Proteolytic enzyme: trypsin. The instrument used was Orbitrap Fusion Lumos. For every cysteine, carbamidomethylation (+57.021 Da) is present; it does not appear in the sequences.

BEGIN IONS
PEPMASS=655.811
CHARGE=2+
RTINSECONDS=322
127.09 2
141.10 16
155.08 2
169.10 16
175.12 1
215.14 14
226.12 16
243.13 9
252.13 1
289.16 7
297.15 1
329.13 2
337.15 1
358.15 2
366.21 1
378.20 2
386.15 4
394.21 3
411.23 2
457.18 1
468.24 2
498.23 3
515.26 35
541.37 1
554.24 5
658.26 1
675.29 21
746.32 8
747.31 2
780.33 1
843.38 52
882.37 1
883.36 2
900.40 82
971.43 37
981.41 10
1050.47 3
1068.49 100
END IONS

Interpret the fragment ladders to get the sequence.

With m/z 655.811 and charge 2+, the precursor has a neutral mass of 1309.607 Da.

Here is the y series, read from the C-terminus and starting from water plus a proton (19.018):
y1 175.12: +156.10 = R
y ion 289.16: +114.04 = possibly N, or G + G
y ion 515.26: +226.10 = a mass that would fit E + P
y ion 675.29: +160.03 = C(+57.02)
y ion 746.32: +71.03 = A
y ion 843.38: +97.06 = P
y ion 900.40: +57.02 = G
y ion 971.43: +71.03 = A
y ion 1068.49: +97.06 = P
Intact peptide (MH+) less the final y ion: 242.12 = a mass that would fit E + L/I, or K + N

The b ions, taken from the N-terminus, build up from a proton (1.007):
b2 243.13: +242.12 = a mass that would fit E + L/I, or K + N
b ion 468.24: +225.11 = a mass that would fit P + Q

Together the steps give {242.12}PAGPAC{226.10}{114.04}R, with each open stretch written as its mass.

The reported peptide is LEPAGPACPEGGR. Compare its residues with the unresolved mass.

The gap of 242.12 is LE, calculated 242.127.
The gap of 226.10 is PE, calculated 226.095.
The gap of 114.04 is GG, calculated 114.043.
Calculated mass 1309.608 Da; observed 1309.607 Da.

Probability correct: 99%
Annotated peaks: {"y1": 175.12, "y3": 289.16, "y5": 515.26, "y6": 675.29, "y7": 746.32, "y8": 843.38, "y9": 900.40, "y10": 971.43, "y11": 1068.49, "b2": 243.13, "b5": 468.24, "y5-NH3": 498.23, "y6-NH3": 658.26, "y9-NH3": 883.36, "y11-H2O": 1050.47, "a2": 215.14, "int GP-CO": 127.09, "int PA-CO": 141.10, "int GP": 155.08, "int PA": 169.10, "int PAG": 226.12, "int AGPA": 297.15, "int PAC": 329.13, "int GPAC": 386.15, "int PAGPA": 394.21, "int PAGPAC": 554.24}